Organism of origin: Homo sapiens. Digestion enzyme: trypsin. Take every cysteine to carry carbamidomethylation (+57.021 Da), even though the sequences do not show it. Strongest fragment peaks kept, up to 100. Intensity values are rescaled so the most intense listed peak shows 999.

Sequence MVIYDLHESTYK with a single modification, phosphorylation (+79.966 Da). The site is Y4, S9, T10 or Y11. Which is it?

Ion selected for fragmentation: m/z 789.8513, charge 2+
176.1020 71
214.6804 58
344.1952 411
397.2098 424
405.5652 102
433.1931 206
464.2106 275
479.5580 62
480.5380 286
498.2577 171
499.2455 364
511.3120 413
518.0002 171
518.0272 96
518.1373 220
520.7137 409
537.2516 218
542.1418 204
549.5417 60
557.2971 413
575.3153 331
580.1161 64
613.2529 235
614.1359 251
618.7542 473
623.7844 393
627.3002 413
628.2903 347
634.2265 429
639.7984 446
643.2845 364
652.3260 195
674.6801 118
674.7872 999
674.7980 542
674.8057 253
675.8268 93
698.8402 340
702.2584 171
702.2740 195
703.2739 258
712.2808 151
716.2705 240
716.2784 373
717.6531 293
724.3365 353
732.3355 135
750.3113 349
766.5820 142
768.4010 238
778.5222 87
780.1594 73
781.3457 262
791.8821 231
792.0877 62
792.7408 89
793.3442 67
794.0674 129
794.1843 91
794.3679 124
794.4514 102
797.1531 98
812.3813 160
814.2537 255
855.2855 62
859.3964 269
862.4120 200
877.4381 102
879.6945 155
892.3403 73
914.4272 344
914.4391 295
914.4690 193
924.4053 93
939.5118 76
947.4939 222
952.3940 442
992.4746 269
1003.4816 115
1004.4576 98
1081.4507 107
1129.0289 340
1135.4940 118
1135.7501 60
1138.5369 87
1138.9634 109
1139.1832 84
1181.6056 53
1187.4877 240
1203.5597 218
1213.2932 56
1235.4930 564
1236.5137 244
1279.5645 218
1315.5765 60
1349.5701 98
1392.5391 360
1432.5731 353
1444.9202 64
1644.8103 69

Y4 carries the modification: MVIY[Phospho]DLHESTYK. Evidence: y5 at 627.3002, b7 at 952.3940 and y8 at 992.4746. Fits Y4. Does not fit S9. Y4 accounts for y5 at 627.3002, b7 at 952.3940 and y8 at 992.4746, which T10 cannot do. It is Y4, and not Y11, that fits y5 at 627.3002, b7 at 952.3940 and y8 at 992.4746.

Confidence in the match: 0.99
Assigned peaks: {"y9": 1235.4930, "y10^2": 674.7980, "b7": 952.3940, "y5": 627.3002, "b3": 344.1952, "y11^2": 724.3365, "b11": 1432.5731, "y8": 992.4746, "parent-NH3^2": 781.3457, "y4": 498.2577, "b5": 702.2584, "b8": 1081.4507, "y7": 877.4381, "a7": 924.4053}